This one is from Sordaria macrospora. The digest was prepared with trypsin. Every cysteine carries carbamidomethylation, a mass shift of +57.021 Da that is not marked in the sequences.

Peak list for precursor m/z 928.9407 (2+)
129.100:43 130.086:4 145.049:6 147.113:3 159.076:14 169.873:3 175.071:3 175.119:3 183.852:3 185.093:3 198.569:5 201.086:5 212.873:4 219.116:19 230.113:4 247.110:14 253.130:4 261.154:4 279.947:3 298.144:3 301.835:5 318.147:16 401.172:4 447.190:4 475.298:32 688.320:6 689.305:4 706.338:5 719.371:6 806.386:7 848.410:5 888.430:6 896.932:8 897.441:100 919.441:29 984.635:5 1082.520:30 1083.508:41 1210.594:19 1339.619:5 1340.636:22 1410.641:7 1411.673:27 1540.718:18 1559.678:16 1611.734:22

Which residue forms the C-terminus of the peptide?
R (arginine).

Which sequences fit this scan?
M(+15.99)VAEAEKYAEEDKATR (high)

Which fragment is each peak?
175.119 y1, 219.116 a2, 247.110 b2, 318.147 b3, 447.190 b4, 475.298 y4, 719.371 y6, 848.410 y7, 896.932 p-CH4SO^2, 919.441 y8, 1210.594 y10